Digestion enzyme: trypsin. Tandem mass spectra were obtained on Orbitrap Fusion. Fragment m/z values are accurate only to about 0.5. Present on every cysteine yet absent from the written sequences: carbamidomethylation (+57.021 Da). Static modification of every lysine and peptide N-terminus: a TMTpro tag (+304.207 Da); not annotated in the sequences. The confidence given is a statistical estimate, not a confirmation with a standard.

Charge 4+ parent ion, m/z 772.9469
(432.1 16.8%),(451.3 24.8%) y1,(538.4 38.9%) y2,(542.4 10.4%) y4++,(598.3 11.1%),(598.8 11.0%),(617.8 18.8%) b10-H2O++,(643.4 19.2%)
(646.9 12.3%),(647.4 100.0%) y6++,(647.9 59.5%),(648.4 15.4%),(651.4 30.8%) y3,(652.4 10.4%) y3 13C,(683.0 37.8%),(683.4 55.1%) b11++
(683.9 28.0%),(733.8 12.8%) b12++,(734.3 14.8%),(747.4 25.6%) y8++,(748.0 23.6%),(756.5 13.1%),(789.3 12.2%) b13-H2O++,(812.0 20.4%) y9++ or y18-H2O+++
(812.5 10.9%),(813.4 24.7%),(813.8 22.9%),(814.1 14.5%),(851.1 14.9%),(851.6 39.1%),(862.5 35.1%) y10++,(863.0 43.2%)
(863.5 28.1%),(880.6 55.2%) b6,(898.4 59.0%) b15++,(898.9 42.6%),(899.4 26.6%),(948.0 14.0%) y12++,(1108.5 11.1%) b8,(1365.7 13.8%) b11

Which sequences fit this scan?
VFSNGADLSGITEEAPLKLSK - 0.99

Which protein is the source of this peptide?
Alpha-1-antitrypsin (SERPINA1, F6U0C8), residues 375 to 395; number of other genes with the same peptide: 1.

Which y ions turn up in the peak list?
y1, y2, y3, y4, y6, y8, y10 and y12.

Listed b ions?
b6, b8, b11, b12 and b15.